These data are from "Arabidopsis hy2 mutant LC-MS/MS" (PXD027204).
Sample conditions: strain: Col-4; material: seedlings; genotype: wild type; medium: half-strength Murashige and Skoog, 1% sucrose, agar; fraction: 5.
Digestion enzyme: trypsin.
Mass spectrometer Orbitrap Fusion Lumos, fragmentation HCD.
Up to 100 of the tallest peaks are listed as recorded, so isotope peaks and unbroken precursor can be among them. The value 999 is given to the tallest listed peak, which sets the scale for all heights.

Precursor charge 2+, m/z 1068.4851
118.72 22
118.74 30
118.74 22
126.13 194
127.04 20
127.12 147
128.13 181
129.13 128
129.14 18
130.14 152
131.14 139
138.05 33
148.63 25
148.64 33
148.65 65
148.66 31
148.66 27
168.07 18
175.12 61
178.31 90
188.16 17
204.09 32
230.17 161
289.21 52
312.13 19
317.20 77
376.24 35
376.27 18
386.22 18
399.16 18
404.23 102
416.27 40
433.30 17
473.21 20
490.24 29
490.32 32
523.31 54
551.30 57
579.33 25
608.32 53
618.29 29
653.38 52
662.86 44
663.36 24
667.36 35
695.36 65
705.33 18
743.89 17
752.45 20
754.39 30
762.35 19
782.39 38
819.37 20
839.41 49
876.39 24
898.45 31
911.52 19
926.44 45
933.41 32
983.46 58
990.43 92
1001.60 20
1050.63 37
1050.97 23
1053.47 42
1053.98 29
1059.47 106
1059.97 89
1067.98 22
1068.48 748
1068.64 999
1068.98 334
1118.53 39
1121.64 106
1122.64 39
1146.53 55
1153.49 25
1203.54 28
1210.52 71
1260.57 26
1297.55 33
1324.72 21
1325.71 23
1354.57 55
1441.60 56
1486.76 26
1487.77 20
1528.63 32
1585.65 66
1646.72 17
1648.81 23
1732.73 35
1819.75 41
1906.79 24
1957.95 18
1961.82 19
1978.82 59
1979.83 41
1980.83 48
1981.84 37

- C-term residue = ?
  R, that is, arginine.

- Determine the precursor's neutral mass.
  It is 2134.956 Da, since (m/z − 1.00728) × 2 gives that value.

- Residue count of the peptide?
  The peptide is 23 residues long.

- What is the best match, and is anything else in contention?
  [+229.1629]-SSFGSSGSGYGGGGGSGAGSGNR (0.99)

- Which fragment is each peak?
  1068.48: precursor++, 1068.98: precursor++ isotope, 126.13: tag reporter, 128.13: tag reporter, 230.17: whole tag, 130.14: tag reporter, 127.12: tag reporter, 131.14: tag reporter, 129.13: tag reporter, 1059.47: precursor-H2O++, 404.23: b2, 990.43: y13, 1059.97: precursor-H2O++ isotope, 317.20: b1, 1210.52: y15, 1585.65: y20, 695.36: b5, 175.12: y1, 983.46: b9, 551.30: b3, 1441.60: y18, 1354.57: y17, 1146.53: b10, 523.31: a3, 608.32: b4, 289.21: a1, 839.41: b7, 926.44: b8, 1819.75: y22, 1118.53: a10, 782.39: b6, 1732.73: y21, 667.36: a5, 376.24: a2, 1297.55: y16, 933.41: y12, 1528.63: y19, 898.45: a8, 754.39: a6, 618.29: y7, 490.24: y5, 1203.54: b11, 1260.57: b12, 1153.49: y14, 876.39: y11, 473.21: y5-NH3, 819.37: y10, 762.35: y9, 1961.82: b22, 129.14: tag reporter, 386.22: b2-H2O, 705.33: y8, 1646.72: b18